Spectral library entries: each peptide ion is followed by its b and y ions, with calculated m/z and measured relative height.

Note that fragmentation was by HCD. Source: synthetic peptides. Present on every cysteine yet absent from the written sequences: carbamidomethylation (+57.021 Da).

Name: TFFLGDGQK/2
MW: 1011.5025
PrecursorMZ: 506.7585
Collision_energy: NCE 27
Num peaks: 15
147.113 4 y1
249.123 43 b2
275.171 1 y2
309.166 1 y6(2+)
332.193 8 y3
382.701 4 y7(2+)
396.192 14 b3
447.220 2 y4
456.235 3 y8(2+)
504.241 32 y5
509.276 1 b4
566.297 1 b5
617.325 30 y6
764.394 100 y7
911.462 3 y8

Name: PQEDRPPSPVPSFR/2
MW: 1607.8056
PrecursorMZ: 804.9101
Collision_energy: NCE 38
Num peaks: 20
175.119 51 y1
226.119 34 b2
322.187 6 y2
355.161 10 b3
454.217 7 b8(2+)
470.188 13 b4
492.269 16 y9(2+)
506.272 25 y4
552.278 6 b10(2+)
570.320 62 y10(2+)
626.289 48 b5
627.833 20 y11(2+)
702.393 16 y6
789.425 6 y7
886.478 21 y8
907.427 6 b8
983.531 100 y9
1103.548 22 b10
1287.633 5 b12
1434.701 4 b13

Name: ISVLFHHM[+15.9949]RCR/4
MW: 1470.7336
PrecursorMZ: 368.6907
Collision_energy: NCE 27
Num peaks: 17
175.119 9 y1
201.123 4 b2
300.192 4 b3
304.806 4 y6(3+)
319.647 1 y4(2+)
335.150 2 y2
353.829 5 y7(3+)
388.176 9 y5(2+)
391.524 16 y8(3+)
424.546 5 y9(3+)
453.557 9 y10(3+)
456.706 23 y6(2+)
491.251 1 y3
491.252 1 b8(2+)
530.240 47 y7(2+)
586.782 100 y8(2+)
636.316 3 y9(2+)

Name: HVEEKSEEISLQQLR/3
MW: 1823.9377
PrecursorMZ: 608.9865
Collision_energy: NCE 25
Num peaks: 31
175.119 13 y1
237.135 38 b2
288.203 7 y2
329.206 1 y5(2+)
366.177 5 b3
416.262 20 y3
420.198 14 b7(2+)
429.264 3 y7(2+)
484.720 37 b8(2+)
495.220 10 b4
541.262 47 b9(2+)
544.320 41 y4
584.778 18 b10(2+)
623.315 12 b5
641.320 16 b11(2+)
657.404 36 y5
705.349 9 b12(2+)
710.347 4 b6
730.391 8 y12(2+)
744.436 100 y6
769.378 4 b13(2+)
794.912 45 y13(2+)
825.920 3 b14(2+)
839.389 4 b7
844.447 34 y14(2+)
857.520 25 y7
968.432 8 b8
986.563 15 y8
1081.516 3 b9
1115.605 4 y9
1202.638 5 y10

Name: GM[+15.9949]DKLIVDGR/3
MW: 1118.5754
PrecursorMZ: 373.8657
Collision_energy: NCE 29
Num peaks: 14
175.119 11 y1
205.064 6 b2
223.622 4 y4(2+)
232.140 100 y2
320.091 7 b3
347.167 77 y3
400.753 1 y7(2+)
446.236 61 y4
448.186 12 b4
458.267 1 y8(2+)
559.320 13 y5
561.270 36 b5
672.404 7 y6
674.354 10 b6

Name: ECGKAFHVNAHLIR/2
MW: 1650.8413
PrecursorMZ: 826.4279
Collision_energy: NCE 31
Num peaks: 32
175.119 33 y1
288.203 12 y2
290.081 17 b2
347.102 5 b3
401.287 15 y3
475.197 8 b4
480.280 7 y8(2+)
538.346 20 y4
546.234 24 b5
553.815 4 y9(2+)
589.333 7 y10(2+)
609.383 18 y5
653.381 14 y11(2+)
681.891 36 y12(2+)
682.830 5 b12(2+)
693.302 17 b6
723.426 60 y6
739.372 5 b13(2+)
761.907 33 y13(2+)
822.494 69 y7
830.361 17 b7
929.430 14 b8
959.553 100 y8
1043.473 5 b9
1106.622 78 y9
1114.510 6 b10
1177.659 83 y10
1251.569 5 b11
1305.754 2 y11
1362.775 11 y12
1364.653 6 b12
1477.737 8 b13

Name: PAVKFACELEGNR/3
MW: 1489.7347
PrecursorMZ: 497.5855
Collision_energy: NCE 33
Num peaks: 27
169.097 38 b2
175.119 19 y1
238.117 2 y4(2+)
268.166 13 b3
272.168 9 b5(2+)
294.659 2 y5(2+)
307.687 3 b6(2+)
346.183 65 y3
387.702 10 b7(2+)
396.261 5 b4
439.195 3 y7(2+)
452.223 18 b8(2+)
475.226 100 y4
508.765 5 b9(2+)
543.329 4 b5
588.310 68 y5
612.296 31 y10(2+)
614.366 7 b6
661.830 17 y11(2+)
697.348 20 y12(2+)
717.353 32 y6
774.397 5 b7
877.383 18 y7
903.439 14 b8
948.420 21 y8
1095.489 23 y9
1223.584 2 y10

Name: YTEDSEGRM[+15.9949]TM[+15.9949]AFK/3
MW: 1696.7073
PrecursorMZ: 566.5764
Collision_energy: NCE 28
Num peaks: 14
147.113 5 y1
265.118 21 b2
294.181 3 y2
365.218 2 y3
394.161 1 b3
458.723 1 y7(2+)
487.233 7 y8(2+)
509.188 1 b4
551.755 3 y9(2+)
595.271 14 y10(2+)
652.784 26 y11(2+)
667.255 1 b11(2+)
717.305 100 y12(2+)
767.829 70 y13(2+)

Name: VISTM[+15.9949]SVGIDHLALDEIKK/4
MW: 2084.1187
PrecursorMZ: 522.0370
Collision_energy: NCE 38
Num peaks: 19
147.113 70 y1
213.160 67 b2
275.208 74 y2
300.192 6 b3
388.292 28 y3
517.334 25 y4
533.816 33 y9(2+)
591.330 23 y10(2+)
632.361 37 y5
676.383 100 y12(2+)
725.917 17 y13(2+)
745.445 33 y6
769.433 35 y14(2+)
816.483 100 y7
842.951 8 y15(2+)
929.567 49 y8
1066.625 18 y9
1181.652 15 y10
1351.758 8 y12

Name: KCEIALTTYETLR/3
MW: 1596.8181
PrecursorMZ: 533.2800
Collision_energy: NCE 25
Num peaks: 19
175.119 11 y1
288.203 4 y2
341.182 8 y5(2+)
358.194 3 b6(2+)
389.251 10 y3
391.706 6 y6(2+)
408.718 2 b7(2+)
418.175 2 b3
518.293 25 y4
531.260 4 b4
534.290 100 y9(2+)
602.297 19 b5
681.357 32 y5
715.381 19 b6
735.369 2 y12(2+)
782.404 18 y6
816.428 6 b7
883.452 11 y7
917.476 2 b8

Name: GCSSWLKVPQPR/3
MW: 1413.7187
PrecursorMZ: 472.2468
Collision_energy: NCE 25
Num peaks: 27
136.589 1 y2(2+)
175.119 1 y1
218.059 16 b2
249.145 9 y4(2+)
272.172 4 y2
298.679 1 y5(2+)
305.091 1 b3
362.727 3 y6(2+)
392.123 1 b4
400.230 2 y3
410.195 1 b7(2+)
419.269 5 y7(2+)
459.729 1 b8(2+)
497.283 40 y4
508.255 1 b9(2+)
512.309 10 y8(2+)
555.825 15 y9(2+)
578.203 1 b5
596.352 11 y5
599.341 100 y10(2+)
679.356 1 y11(2+)
691.287 2 b6
724.446 8 y6
819.382 1 b7
837.531 3 y7
918.450 2 b8
1023.610 1 y8

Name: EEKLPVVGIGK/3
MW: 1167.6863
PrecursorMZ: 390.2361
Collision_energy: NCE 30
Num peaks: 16
147.113 15 y1
204.134 91 y2
237.158 6 y5(2+)
259.092 1 b2
299.166 6 b5(2+)
317.218 17 y3
335.218 4 y7(2+)
374.240 100 y4
387.187 5 b3
473.308 81 y5
500.271 25 b4
572.377 6 y6
597.324 10 b5
669.429 6 y7
696.393 10 b6
782.513 1 y8

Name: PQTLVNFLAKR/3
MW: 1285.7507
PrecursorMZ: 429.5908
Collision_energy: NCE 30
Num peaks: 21
175.119 34 y1
226.119 38 b2
244.171 14 y4(2+)
303.214 11 y2
317.705 14 y5(2+)
327.166 26 b3
374.251 100 y3
374.727 12 y6(2+)
424.261 34 y7(2+)
440.250 43 b4
480.803 11 y8(2+)
487.335 71 y4
531.327 27 y9(2+)
539.319 21 b5
595.356 12 y10(2+)
634.404 36 y5
653.362 25 b6
748.446 50 y6
800.430 11 b7
847.515 27 y7
960.599 8 y8